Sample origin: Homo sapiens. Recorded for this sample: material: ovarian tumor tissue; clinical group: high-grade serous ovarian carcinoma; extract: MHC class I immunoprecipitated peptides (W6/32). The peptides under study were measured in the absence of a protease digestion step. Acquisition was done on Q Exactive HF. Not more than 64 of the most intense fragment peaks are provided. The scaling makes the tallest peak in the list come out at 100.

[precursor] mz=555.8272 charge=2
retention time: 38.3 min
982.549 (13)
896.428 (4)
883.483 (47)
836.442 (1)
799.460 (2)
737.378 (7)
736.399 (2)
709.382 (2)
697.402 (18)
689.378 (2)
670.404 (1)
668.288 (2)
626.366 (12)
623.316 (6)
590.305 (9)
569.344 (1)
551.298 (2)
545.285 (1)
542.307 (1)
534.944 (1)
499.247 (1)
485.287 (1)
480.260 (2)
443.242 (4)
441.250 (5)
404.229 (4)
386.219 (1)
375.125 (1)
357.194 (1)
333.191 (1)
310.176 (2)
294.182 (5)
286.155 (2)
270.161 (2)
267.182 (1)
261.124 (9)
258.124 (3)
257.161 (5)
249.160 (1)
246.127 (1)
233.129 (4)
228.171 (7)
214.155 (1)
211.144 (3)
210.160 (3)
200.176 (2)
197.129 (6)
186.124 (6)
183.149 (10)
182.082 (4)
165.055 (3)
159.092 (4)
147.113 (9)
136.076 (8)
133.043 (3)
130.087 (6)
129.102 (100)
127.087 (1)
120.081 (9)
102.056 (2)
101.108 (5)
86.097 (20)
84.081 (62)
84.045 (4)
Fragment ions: 147.113 is y1 +K | 294.182 is y2 +F | 441.250 is y3 +F | 569.344 is y4 +K | 626.366 is y5 +G | 697.402 is y6 +A | 883.483 is y7 +W | 982.549 is y8 +V | 228.171 is b2 +KV | 485.287 is b4 +WA | 542.307 is b5 +G | 670.404 is b6 +K | 129.102 is y1-H2O | 130.087 is y1-NH3 | 210.160 is b2-H2O | 211.144 is b2-NH3 | 799.460 is b7-H2O | 101.108 is a1 | 200.176 is a2 | 257.161 is int AGK | 333.191 is int GKF | 357.194 is int VWA | 404.229 is int AGKF | 443.242 is int WAGK | 480.260 is int GKFF | 84.081 is Imm-K-NH3 | 120.081 is Imm-F | 159.092 is Imm-W
Rank 1: KVWAGKFFK
ID confidence: 99%
Alternative assignments: nothing close
Elemental formula: C57H83N13O10 | Theoretical neutral mass: 1109.6386 Da | Share of listed intensity explained: 71% | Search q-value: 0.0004